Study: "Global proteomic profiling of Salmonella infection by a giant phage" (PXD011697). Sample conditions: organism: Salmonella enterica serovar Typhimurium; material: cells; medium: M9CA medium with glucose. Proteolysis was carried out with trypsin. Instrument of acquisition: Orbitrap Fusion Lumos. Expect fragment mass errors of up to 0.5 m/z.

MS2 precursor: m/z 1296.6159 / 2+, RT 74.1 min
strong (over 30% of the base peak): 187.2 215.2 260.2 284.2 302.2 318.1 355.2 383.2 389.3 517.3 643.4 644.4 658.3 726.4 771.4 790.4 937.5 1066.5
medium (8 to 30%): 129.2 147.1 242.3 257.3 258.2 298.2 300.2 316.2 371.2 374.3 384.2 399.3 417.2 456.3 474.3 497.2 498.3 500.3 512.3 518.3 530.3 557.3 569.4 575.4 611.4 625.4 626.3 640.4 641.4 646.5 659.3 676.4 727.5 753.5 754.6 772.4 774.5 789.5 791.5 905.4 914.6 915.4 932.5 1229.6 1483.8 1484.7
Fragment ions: y7 at 790.4, a2 at 187.2, b3-H2O at 284.2, y8 at 937.5, b2 at 215.2, y2 at 260.2, b4-H2O at 383.2, y9 at 1066.5, b3 at 302.2, b6 at 658.3, y3 at 389.3, y4 at 517.3, y3-H2O at 371.2, y4-NH3 at 500.3, b6-H2O at 640.4, y7 isotope at 791.5, b5 at 530.3, b5-H2O at 512.3, y1 at 147.1, y2-H2O at 242.3, y5 at 646.5, y10 at 1229.6, b6 isotope at 659.3
Potential peptides:
1) TLSVEQNYNKWYEFGSEQEIK (99%)
Mods: none; Molecular formula: C117H170N28O39; Calculated monoisotopic mass: 2591.2180 Da; Backbone bonds with an ion: 13 of 20; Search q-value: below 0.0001; Precursor neutral mass: 2591.217 Da; Stretches of unproven order: T1-L2, V4-E5, N7-W11, G15-S16